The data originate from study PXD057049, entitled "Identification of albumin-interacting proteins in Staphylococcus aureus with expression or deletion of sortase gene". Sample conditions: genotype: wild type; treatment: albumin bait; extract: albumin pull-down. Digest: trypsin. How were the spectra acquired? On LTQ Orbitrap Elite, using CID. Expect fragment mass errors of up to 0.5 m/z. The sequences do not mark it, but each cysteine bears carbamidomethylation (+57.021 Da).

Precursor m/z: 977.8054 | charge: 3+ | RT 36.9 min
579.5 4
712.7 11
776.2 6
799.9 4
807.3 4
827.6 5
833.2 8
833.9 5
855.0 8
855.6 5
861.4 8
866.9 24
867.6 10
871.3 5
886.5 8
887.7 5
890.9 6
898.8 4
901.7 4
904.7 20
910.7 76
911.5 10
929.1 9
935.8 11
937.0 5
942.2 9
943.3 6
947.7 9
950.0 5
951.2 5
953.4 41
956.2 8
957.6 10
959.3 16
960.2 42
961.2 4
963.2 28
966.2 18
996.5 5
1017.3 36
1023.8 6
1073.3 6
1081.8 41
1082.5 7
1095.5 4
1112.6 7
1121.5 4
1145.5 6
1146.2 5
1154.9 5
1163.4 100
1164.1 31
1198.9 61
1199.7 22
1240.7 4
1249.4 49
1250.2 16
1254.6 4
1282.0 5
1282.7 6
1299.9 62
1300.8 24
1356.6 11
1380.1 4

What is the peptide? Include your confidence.
GYITTAYENVPLWHERDISHSSAER (prob. 99%)

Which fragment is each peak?
1163.4	y19++
910.7	y15++
1299.9	y22++
1198.9	y20++
1249.4	y21++
960.2	y16++
1081.8	y18++
1017.3	y17++
866.9	y22+++
904.7	y23+++
966.2	b16++
1356.6	y23++
712.7	y12++
886.5	y8
1112.6	b10
1095.5	b10-NH3

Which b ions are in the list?
b10 and b16.

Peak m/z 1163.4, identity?
The ion y19++ gives the peak at m/z 1163.4; it corresponds to the last 19 residues (YENVPLWHERDISHSSAER), charge 2+.

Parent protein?
Adenylosuccinate lyase (purB, Q99SX9), residues 286 to 310.

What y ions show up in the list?
y8, y12, y15, y16, y17, y18, y19, y20, y21, y22 and y23.